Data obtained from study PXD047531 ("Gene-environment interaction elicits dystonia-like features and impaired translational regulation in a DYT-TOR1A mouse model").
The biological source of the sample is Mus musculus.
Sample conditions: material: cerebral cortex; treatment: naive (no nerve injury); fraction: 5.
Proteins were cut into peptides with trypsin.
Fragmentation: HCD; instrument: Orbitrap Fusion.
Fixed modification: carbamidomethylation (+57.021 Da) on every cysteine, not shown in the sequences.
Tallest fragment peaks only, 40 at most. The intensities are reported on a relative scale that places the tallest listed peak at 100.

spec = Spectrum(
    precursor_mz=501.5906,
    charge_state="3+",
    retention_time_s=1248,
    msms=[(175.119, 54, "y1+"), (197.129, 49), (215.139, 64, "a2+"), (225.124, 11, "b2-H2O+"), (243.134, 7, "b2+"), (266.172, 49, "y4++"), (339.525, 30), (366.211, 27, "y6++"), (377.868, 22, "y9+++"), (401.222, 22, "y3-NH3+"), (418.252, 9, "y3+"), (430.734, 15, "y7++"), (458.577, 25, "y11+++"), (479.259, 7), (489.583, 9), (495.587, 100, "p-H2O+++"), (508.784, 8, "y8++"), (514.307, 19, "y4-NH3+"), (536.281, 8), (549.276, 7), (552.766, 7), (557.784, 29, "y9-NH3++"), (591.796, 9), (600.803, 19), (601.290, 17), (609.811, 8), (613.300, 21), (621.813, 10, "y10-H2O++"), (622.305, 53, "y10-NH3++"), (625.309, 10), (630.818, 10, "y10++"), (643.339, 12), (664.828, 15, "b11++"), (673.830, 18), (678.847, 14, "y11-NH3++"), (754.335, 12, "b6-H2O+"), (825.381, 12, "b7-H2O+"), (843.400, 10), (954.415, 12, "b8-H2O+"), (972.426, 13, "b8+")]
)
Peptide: ELEDREAELSRR, 99%
Modifications: none
Calculated mass: 1501.7485 Da
Precursor error: +1.0 ppm
Intensity explained: 72%
Backbone bonds with an ion: 9 of 11
Protein: MICOS complex subunit Mic25 (Chchd6, Q91VN4)
Residues: 178-189
Organism: Mus musculus
Observed mass: 1501.750 Da